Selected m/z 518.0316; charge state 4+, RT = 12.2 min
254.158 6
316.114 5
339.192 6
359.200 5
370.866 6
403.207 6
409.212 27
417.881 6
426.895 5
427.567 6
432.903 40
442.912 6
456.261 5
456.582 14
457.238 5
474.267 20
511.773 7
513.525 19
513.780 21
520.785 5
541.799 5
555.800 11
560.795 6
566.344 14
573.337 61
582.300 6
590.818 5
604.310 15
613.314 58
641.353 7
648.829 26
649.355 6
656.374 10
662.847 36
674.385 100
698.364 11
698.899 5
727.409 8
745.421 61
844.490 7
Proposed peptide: RPSPKESKEADVATVRLGE (prob. 99%)
Elemental formula: C87H149N27O31 | Precursor mass error: +2.9 ppm | Explained intensity: 78% | Backbone bonds with an ion: 9 of 18 | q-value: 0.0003 | Source protein: Secretogranin-1 (Chgb, P16014) | Protein's organism: Mus musculus
Labelled peaks:
254.158 6 b2
316.114 5 internal-EAD
339.192 6 b6-H2O++
359.200 5 ?
370.866 6 b10+++
403.207 6 ?
409.212 27 b11+++
417.881 6 ?
426.895 5 ?
427.567 6 ?
432.903 40 ?
442.912 6 ?
456.261 5 y4-H2O
456.582 14 ?
457.238 5 y4-NH3
474.267 20 y4
511.773 7 b9-NH3++
513.525 19 parent-H2O++++
513.780 21 parent-NH3++++
520.785 5 ?
541.799 5 ?
555.800 11 b10++
560.795 6 ?
566.344 14 b5
573.337 61 y5
582.300 6 ?
590.818 5 ?
604.310 15 b11-H2O++
613.314 58 b11++
641.353 7 b18+++
648.829 26 ?
649.355 6 ?
656.374 10 y6-H2O
662.847 36 b12++
674.385 100 y6
698.364 11 b13++
698.899 5 ?
727.409 8 y7-H2O
745.421 61 y7
844.490 7 y8

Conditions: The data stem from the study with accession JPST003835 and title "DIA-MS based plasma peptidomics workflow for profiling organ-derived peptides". This one is from Mus musculus. The study builds a DIA-MS peptidomics workflow for mouse plasma, using organ-derived peptides to make empirical spectral libraries. Peptide extracts from plasma and eleven organs were acquired by DDA and DIA, used to build libraries, and then applied to plasma DIA data. Endogenous peptide extraction from mouse plasma (6 µL equivalent) and organs (400 µg equivalent); timsTOF HT LC-MS with DDA and DIA acquisition; some liver DDA runs compare precursor charge ranges 1-5 and 2-5. Recorded for this sample: material: hippocampus; extract: endogenous peptide extract. Digestion protocol: none (no protease). The mass spectrometer used for acquisition was timsTOF HT.